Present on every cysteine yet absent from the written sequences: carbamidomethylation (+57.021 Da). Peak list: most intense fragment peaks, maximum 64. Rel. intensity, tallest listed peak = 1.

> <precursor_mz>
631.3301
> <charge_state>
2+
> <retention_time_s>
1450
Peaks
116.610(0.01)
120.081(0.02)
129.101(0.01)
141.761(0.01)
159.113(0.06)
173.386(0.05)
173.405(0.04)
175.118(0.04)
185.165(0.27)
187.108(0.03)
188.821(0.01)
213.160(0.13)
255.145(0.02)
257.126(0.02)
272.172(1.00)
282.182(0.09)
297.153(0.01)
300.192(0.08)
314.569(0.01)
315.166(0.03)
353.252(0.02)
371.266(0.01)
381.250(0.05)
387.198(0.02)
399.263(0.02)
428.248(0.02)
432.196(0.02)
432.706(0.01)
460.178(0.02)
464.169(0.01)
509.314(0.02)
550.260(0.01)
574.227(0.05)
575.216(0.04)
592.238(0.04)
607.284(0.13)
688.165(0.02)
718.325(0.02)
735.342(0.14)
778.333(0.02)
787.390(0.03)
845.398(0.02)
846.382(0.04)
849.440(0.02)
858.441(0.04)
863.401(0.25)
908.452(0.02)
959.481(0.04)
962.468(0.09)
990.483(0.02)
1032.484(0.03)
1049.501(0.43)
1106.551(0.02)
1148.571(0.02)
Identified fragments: y1 = 175.118 | y2 = 272.172 | y3 = 387.198 | y4 = 550.260 | y5 = 607.284 | y6 = 735.342 | y7 = 863.401 | y8 = 962.468 | y9 = 1049.501 | y10 = 1148.571 | b2 = 213.160 | b3 = 300.192 | b4 = 399.263 | b9 = 990.483 | y2-NH3 = 255.145 | y7-H2O = 845.398 | y7-NH3 = 846.382 | y9-NH3 = 1032.484 | b3-H2O = 282.182 | b4-H2O = 381.250 | b8-NH3 = 858.441 | a2 = 185.165 | a4 = 371.266 | VS-CO internal = 159.113 | VS internal = 187.108 | QQ internal = 257.126 | SVQ internal = 315.166
Candidate: LVSVQQGYDPR
Confidence: confident, 99%
Modifications: none
Backbone bonds with an ion: 10 of 10
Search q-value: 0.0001
Protein match: Acetophenone carboxylase gamma subunit (apc3, A0A0D8FV97)
Organism: Ferrimicrobium acidiphilum
Measured neutral mass: 1260.646 Da
Residues whose order the peaks leave open: none

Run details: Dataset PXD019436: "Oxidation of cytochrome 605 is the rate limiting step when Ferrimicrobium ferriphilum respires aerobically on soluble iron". The sample analysed here came from Ferrimicrobium acidiphilum DSM 19497. Digest: trypsin. Spectra from Orbitrap Fusion, fragmentation method HCD.